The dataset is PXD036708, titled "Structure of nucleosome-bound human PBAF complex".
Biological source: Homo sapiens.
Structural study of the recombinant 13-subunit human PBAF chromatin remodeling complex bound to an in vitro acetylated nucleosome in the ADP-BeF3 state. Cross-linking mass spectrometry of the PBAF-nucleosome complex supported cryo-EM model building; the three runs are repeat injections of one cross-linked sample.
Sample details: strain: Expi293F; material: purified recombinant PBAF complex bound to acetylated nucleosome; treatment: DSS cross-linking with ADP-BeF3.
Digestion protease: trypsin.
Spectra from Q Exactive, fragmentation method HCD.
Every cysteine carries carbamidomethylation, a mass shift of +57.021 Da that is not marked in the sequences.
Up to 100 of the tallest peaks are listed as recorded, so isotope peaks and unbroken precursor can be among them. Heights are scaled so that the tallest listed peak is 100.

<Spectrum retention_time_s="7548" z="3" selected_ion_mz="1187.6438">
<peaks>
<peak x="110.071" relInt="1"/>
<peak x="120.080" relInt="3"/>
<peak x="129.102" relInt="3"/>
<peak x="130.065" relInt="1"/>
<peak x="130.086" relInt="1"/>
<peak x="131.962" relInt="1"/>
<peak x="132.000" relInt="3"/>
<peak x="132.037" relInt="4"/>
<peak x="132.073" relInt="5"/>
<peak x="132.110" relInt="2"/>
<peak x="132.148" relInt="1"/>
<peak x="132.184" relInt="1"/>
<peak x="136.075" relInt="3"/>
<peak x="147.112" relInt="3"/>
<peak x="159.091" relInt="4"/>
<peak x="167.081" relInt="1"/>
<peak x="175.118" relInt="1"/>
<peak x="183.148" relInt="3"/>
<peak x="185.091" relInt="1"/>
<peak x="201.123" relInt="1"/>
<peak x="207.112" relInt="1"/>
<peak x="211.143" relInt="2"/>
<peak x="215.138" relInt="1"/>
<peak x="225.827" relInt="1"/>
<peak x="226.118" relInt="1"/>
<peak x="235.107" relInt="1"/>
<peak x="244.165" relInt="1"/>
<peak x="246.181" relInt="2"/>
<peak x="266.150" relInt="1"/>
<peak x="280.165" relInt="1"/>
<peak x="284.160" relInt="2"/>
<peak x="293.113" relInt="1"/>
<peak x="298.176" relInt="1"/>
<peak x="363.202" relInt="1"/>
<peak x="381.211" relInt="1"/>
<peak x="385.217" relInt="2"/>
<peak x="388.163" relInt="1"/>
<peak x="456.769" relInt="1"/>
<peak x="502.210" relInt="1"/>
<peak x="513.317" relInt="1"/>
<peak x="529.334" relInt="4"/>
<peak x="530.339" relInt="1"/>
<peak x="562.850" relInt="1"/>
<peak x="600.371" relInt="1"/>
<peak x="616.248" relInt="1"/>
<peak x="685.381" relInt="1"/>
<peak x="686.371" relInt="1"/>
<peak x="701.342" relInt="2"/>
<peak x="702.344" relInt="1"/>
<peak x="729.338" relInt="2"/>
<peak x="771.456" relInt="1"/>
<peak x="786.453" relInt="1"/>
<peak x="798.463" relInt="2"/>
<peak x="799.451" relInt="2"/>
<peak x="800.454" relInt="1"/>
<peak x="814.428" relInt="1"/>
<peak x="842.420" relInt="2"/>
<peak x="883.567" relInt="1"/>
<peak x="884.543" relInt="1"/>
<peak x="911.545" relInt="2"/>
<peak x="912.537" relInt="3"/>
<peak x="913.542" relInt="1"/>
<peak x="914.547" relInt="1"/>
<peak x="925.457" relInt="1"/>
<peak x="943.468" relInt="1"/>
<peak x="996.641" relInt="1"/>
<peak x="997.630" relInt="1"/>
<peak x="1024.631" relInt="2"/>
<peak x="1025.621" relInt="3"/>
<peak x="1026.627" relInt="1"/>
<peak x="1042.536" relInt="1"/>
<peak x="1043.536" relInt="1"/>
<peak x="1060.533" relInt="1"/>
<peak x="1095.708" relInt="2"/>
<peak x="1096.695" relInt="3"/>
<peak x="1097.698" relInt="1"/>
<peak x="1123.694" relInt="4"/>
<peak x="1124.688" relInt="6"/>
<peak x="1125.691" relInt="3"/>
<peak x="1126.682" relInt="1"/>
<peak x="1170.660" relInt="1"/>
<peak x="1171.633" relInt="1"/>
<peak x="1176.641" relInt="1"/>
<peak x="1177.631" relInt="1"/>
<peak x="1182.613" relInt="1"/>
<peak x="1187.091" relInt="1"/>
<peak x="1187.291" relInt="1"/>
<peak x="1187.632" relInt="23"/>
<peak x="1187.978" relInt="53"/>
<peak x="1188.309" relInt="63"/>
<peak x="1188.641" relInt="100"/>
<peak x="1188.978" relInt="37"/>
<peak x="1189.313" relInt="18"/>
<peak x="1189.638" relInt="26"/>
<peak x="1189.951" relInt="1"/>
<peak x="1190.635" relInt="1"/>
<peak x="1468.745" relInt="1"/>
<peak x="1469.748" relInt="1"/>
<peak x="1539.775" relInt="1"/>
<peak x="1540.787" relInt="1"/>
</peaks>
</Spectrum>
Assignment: RINGPFLIIVPLSTLSNWAYEFDKWAPSVVK (0.90)
Calculated monoisotopic mass: 3559.9231 Da; Mass error: -3.8 ppm; Explained intensity: 11%; Backbone bonds with an ion: 13 of 30; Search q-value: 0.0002; Protein match: SWI/SNF-related matrix-associated actin-dependent regulator of chromatin subfamily A member 4 (SMARCA4, P51532); Position in protein: 801-831; Measured neutral mass: 3559.910 Da
Annotation:
ion	m/z
F immonium	120.08
y1-H2O+	129.10
y1-NH3+	130.09
Y immonium	136.08
y1+	147.11
W immonium	159.09
y2+	246.18
int. PSV-H2O	266.15
int. PLS-H2O	280.17
int. PSV	284.16
int. PLS	298.18
y7-NH3++	385.22
int. SNW	388.16
y5+	529.33
y5+ isotope	530.34
y6+	600.37
b6+	685.38
y7+	786.45
b7+	798.46
b8+	911.55
a9+	996.64
b9+	1024.63
a10+	1095.71
b10+	1123.69
y10+	1176.64
y12+	1468.75
y12+ isotope	1469.75
y13+	1539.78
y13+ isotope	1540.79